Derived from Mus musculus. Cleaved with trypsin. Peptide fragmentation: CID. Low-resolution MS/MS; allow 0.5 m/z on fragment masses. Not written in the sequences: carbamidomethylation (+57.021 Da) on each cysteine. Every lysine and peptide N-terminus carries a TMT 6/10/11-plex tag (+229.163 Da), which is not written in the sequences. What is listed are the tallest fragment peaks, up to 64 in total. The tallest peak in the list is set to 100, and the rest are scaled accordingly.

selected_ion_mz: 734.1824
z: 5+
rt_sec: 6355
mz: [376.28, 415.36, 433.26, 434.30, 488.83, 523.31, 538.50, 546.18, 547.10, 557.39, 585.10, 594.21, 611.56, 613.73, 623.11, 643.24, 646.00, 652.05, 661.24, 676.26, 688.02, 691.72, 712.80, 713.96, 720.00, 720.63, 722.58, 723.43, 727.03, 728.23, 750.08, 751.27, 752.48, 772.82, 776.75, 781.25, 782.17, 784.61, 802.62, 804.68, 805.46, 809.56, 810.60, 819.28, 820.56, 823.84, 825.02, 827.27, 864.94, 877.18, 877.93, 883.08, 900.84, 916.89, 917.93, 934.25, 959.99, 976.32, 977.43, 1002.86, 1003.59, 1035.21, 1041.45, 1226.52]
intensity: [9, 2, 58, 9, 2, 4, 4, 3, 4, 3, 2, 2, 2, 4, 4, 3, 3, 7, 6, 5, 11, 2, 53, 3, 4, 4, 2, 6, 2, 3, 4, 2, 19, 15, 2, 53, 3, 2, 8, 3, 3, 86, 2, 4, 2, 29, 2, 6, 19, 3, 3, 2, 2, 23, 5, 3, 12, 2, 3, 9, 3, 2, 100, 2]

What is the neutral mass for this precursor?
Computed: 3665.876 Da. Method: (m/z − 1.00728) × 5.

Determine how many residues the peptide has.
28 residues long.

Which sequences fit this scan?
AVTLHDQGTTQWADLSSQFYLREEDIGK
P(correct): 0.99
Other candidates: n/a

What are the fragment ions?
376.28 = y(1), 433.26 = y(2), 434.30 = y(2) isotope, 661.24 = y(4), 916.89 = b(22)+++, 959.99 = b(23)+++, 1002.86 = b(24)+++, 1041.45 = b(25)+++